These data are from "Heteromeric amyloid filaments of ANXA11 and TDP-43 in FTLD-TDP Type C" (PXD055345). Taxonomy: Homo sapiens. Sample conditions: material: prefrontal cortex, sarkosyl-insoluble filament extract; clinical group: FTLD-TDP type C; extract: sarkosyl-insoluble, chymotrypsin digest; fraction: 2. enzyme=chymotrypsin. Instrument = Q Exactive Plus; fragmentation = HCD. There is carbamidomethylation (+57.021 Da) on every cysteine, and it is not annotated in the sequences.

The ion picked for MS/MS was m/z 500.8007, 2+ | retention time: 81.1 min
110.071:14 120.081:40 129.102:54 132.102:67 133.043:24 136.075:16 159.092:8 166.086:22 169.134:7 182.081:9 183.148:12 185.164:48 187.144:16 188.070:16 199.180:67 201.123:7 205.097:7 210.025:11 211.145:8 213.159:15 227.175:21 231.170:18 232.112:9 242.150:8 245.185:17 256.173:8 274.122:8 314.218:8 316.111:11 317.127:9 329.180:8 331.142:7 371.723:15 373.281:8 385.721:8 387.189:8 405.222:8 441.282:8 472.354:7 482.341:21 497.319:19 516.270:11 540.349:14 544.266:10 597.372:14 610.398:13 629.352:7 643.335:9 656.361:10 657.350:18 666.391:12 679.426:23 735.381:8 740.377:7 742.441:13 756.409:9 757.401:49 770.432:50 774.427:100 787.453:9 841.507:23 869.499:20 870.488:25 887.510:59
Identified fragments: y1+ +L (132.102), y2+ +V (231.170), y6+ (774.427), y7+ +L (887.510), b2+ +IL (227.175), b4+ +NR (497.319), b5+ +L (610.398), b6+ +C (770.432), b6++ (385.721), b7+ +V (869.499), y2-H2O+ (213.159), y6-NH3+ (757.401), y7-NH3+ (870.488), a2+ (199.180), a6+ (742.441), a7+ (841.507), int LC (274.122), int NRLC (544.266), imm C(cam) (133.043)
Top candidate: ILNRLCVL (firm)
Mods: only the fixed ones; Chemical formula: C44H81N13O11S; Monoisotopic mass: 999.5899 Da; Matched intensity: 50%